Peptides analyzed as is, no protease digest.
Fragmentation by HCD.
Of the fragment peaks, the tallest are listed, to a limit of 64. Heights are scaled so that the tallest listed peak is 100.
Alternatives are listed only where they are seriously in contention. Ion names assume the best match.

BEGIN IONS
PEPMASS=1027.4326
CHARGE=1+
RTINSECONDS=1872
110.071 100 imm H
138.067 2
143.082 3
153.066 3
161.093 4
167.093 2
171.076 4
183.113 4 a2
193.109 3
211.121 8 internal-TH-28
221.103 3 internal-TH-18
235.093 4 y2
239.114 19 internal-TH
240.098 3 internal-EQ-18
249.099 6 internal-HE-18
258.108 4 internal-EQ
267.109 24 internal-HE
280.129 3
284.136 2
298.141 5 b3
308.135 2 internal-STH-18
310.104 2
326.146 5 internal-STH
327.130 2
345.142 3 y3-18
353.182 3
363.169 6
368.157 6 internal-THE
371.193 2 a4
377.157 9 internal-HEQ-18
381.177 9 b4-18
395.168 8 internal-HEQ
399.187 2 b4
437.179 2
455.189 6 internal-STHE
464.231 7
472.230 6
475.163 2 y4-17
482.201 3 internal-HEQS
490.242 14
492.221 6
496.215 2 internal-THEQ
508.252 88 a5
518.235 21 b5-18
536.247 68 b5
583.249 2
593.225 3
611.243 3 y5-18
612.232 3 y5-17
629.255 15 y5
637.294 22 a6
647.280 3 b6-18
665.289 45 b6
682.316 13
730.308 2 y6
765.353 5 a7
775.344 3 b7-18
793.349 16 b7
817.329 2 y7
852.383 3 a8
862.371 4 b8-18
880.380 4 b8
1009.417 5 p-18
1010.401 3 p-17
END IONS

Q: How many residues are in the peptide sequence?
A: It contains 9 residues.

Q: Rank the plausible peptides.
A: [Gln->pyro-Glu]-QVSTHEQSE
Posterior probability: 0.99

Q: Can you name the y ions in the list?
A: y2, y5, y6 and y7.

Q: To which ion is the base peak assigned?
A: m/z 110.071 is labelled imm H, which refers to the immonium ion of histidine.